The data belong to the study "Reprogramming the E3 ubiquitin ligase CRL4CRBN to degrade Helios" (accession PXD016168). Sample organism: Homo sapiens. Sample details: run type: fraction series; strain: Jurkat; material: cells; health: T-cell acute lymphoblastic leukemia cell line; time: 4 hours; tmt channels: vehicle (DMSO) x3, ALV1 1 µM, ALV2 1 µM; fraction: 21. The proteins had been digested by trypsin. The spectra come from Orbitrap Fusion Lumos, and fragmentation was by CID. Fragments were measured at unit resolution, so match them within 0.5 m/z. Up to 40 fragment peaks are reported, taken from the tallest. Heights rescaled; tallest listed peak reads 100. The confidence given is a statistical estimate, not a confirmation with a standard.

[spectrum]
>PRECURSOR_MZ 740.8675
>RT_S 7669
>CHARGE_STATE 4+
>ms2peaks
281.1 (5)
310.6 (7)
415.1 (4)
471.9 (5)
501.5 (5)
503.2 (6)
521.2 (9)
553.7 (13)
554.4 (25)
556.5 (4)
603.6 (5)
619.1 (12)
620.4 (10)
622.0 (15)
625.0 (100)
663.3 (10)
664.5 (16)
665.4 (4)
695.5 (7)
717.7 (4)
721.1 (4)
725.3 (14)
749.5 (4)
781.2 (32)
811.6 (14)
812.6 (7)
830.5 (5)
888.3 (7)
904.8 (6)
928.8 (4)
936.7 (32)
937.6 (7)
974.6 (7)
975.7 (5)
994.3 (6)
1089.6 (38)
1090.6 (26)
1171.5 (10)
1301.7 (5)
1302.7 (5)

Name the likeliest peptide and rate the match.
[TMT6plex]-TVAYFYDPDVGNFHYGAGHPM[Oxidation]K[TMT6plex] - near certain, 99%

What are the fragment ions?
625.0,y15+++
1089.6,b7+
781.2,y12++ or b19+++
936.7,y15++
1090.6,b7+ isotope
554.4,y13+++
664.5,b4+
622.0,y9++
811.6,b5+
1171.5,b19++
663.3,y16+++
620.4,y3+
521.2,y12+++
888.3,y14++
695.5,y10++
974.6,b6+
812.6,b5+ isotope
994.3,y16++
1301.7,b9+
471.9,y7++
501.5,b3+
830.5,y13++
975.7,b6+ isotope
1302.7,b9+ isotope
928.8,b14++
665.4,b4+ isotope

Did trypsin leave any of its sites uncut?
Zero.

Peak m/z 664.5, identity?
Identity of m/z 664.5: b4+ - the first 4 residues (TVAY), charge 1+.

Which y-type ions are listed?
y3, y7, y9, y10, y12, y13, y14, y15 and y16.